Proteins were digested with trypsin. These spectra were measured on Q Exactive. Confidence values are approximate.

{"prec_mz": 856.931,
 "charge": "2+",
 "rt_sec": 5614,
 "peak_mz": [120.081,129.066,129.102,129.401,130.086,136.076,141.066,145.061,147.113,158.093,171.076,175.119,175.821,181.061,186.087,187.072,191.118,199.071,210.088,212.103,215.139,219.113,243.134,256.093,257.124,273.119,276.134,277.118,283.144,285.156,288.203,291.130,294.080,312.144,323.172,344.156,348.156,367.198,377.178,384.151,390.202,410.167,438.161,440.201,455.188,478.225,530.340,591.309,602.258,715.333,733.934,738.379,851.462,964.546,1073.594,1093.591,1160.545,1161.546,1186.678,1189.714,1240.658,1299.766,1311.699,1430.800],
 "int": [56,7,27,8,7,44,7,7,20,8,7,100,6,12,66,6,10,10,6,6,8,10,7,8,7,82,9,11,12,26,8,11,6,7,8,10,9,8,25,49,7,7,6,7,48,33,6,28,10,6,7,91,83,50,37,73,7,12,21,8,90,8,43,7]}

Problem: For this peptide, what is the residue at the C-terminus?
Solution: It is arginine (R).

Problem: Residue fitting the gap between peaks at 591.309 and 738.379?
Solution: Delta = 147.070; match: phenylalanine (F) (residue mass 147.068).

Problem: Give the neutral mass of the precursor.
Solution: 1711.847 Da; that is (m/z − 1.00728) times 2.

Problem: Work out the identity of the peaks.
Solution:
- immonium F, 120.08
- int SG, 145.06
- y1-NH3, 158.09
- y1, 175.12
- int GQ, 186.09
- int AF-CO, 191.12
- b2-H2O, 199.07
- int LT, 215.14
- int AF, 219.11
- int EI, 243.13
- b3-H2O, 256.09
- int GQA, 257.12
- y2-NH3, 273.12
- int FE, 277.12
- int SGQA, 344.16
- int AFE, 348.16
- y3, 377.18
- b4-H2O, 384.15
- int FEI, 390.20
- b5-H2O, 455.19
- y4, 478.23
- y5, 591.31
- b6-H2O, 602.26
- y6, 738.38
- y7, 851.46
- y8, 964.55
- y9, 1093.59
- y10, 1240.66
- y11, 1311.70

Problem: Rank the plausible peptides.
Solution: ESGQAFEIIFLTSDR
Estimated probability: 99%

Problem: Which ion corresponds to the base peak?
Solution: m/z 175.119 corresponds to y1, i.e. the last residue (R), charge 1+.

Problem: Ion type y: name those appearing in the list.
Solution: y1, y3, y4, y5, y6, y7, y8, y9, y10 and y11.